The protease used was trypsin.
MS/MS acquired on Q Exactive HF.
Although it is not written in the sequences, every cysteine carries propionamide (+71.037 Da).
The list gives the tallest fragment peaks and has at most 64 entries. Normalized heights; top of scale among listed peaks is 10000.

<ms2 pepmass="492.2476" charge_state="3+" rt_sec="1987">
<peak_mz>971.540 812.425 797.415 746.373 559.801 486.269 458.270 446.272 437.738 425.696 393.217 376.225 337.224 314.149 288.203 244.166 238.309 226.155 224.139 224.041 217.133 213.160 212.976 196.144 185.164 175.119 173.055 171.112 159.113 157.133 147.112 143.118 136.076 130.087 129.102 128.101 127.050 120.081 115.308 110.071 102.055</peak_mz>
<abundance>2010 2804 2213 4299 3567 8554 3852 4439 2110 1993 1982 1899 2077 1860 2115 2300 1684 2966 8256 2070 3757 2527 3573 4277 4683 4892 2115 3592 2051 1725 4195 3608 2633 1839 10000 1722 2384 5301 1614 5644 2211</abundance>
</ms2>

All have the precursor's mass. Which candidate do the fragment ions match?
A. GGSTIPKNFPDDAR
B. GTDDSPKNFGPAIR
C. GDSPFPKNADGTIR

C.

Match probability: 0.99
Ions assigned: {"y9(2+)": 486.269, "immonium F": 120.081, "y1": 175.119, "y4": 446.272, "y7": 746.373, "y10(2+)": 559.801, "b2": 173.055, "y2": 288.203, "y8(2+)": 437.738, "y9": 971.540}